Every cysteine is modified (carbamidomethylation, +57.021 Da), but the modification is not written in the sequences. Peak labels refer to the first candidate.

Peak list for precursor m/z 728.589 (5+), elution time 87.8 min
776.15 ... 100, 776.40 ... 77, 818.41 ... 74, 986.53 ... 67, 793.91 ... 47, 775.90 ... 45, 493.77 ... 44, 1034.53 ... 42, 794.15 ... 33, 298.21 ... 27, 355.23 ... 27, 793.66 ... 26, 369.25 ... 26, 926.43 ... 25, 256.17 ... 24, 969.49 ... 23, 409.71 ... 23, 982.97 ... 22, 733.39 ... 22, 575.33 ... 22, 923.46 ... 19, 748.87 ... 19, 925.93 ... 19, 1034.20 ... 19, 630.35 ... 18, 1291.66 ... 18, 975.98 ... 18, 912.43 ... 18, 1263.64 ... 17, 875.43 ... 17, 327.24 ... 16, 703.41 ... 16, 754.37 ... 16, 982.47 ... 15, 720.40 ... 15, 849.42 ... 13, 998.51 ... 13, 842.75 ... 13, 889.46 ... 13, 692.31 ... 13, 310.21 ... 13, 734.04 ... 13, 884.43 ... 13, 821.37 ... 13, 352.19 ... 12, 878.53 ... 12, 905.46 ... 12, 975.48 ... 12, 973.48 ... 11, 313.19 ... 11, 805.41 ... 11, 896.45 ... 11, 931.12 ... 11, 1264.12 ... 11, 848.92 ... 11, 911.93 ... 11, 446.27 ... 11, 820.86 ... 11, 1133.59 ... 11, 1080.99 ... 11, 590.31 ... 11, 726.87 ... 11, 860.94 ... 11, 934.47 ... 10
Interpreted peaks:
int. AAL 256.17
int. ALL 298.21
int. PVL 310.21
a4 327.24
b4 355.23
int. AALL 369.25
y4 446.27
y9^2+ 493.77
int. PVLGAH 575.33
y6 703.41
b15^2+ 720.40
y21^3+ 734.04
y24^3+ 842.75
y16^2+ 860.94
y27^3+ 931.12
y9-NH3 969.49
y9 986.53
y30^3+ 1034.20
y30^3+ M+1 1034.53
y10 1133.59
y24^2+ 1263.64
y12 1291.66
ID: VAALLAPVLGAHPNDAGTHLNMALGTFPADKELSAR (90%)
Modifications: none
Monoisotopic mass: 3637.9039 Da
Share of listed intensity explained: 35%
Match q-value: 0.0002
Taxon: Myxococcus xanthus
Neutral mass: 3637.909 Da

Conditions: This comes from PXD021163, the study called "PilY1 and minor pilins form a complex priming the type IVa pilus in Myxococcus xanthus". The sample derives from Myxococcus xanthus DK 1622. Sample details: strain: DK1622 derivative. Cleaved with trypsin. The mass spectrometer used for acquisition was Q Exactive.